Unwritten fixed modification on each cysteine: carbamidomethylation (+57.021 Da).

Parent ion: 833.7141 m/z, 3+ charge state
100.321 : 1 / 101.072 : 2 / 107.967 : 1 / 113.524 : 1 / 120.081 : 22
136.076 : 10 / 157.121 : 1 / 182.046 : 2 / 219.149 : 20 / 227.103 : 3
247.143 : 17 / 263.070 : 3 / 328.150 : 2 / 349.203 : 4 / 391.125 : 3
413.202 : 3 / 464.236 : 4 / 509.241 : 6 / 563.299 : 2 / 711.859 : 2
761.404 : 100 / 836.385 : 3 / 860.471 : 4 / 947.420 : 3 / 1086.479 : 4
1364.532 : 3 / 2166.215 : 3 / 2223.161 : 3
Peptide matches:
1. FVFDPETSYYDM(ox)QVPTVDTTK | 99%
Molecular formula: C113H163N23O39S | Monoisotopic mass: 2498.1199 Da | Explained intensity: 92% | Bond coverage: 10 of 20 | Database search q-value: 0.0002 | Protein: Dynein heavy chain at 16F (Dhc16F, Q9VWZ3) | Protein positions: 1994-2014 | Species: Drosophila melanogaster | Residues whose order the peaks leave open: F1-V2, F3-D4, E6-T7, S8-Y9, Y10-Q13, P15-T16, T19-K21
Annotation: 349.203 is y3 | 464.236 is y4 | 563.299 is y5 | 761.404 is y7 | 860.471 is y8 | 947.420 is y16++ | 247.143 is b2 | 509.241 is b4 | 836.385 is b7 | 1086.479 is b9 | 219.149 is a2 | 227.103 is int(PE) | 263.070 is int(DM(ox)) | 328.150 is int(PET) | 391.125 is int(DM(ox)Q) | 413.202 is int(PTVD) | 101.072 is imm(Q) | 120.081 is imm(F) | 136.076 is imm(Y)

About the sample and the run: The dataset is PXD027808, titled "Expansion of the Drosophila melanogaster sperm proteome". Derived from Drosophila melanogaster. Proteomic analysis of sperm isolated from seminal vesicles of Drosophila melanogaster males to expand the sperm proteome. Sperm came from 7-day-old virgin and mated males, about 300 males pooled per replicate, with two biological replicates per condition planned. Sample details: strain: w1118; material: sperm from seminal vesicles; time: 7 days old; medium: cornmeal medium. Digestion enzyme: trypsin. Run on Q Exactive.